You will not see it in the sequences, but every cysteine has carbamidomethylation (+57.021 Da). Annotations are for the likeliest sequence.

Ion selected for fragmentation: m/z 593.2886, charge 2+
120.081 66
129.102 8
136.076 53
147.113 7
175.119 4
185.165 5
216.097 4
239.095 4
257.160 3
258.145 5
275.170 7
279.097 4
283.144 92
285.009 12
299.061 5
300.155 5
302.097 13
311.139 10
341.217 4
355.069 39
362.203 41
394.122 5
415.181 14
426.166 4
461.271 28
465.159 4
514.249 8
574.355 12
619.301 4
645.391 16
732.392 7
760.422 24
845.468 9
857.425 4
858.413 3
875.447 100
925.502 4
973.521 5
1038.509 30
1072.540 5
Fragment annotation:
mz,ion
147.113,y1+
275.170,y2+
362.203,y3+
461.271,y4+
574.355,y5+
645.391,y6+
760.422,y7+
875.447,y8+
1038.509,y9+
311.139,b2+
426.166,b3+
129.102,y1-H2O+
257.160,y2-H2O+
258.145,y2-NH3+
858.413,y8-NH3+
283.144,a2+
216.097,int SQ
279.097,int YD
300.155,int DAI
302.097,int DDA
394.122,int YDD
415.181,int DDAI
465.159,int YDDA
120.081,F immonium
136.076,Y immonium
Peptide call: FYDDAIVSQK, probability 0.90
Error: -7.3 ppm | Explained intensity: 83% | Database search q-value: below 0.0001 | Species: Homo sapiens

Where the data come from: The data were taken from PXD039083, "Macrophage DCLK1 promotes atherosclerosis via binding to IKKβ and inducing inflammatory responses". The biological material was derived from Homo sapiens. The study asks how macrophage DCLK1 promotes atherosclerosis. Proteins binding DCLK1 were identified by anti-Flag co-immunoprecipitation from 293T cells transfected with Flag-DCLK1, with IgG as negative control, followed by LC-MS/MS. Sample conditions: strain: HEK293T; material: cell lysate immunoprecipitate; genotype: Flag-DCLK1 overexpression; extract: co-immunoprecipitation. Peptides were generated by digestion with trypsin. The peptide ions were fragmented by HCD; the mass spectrometer was Q Exactive Plus.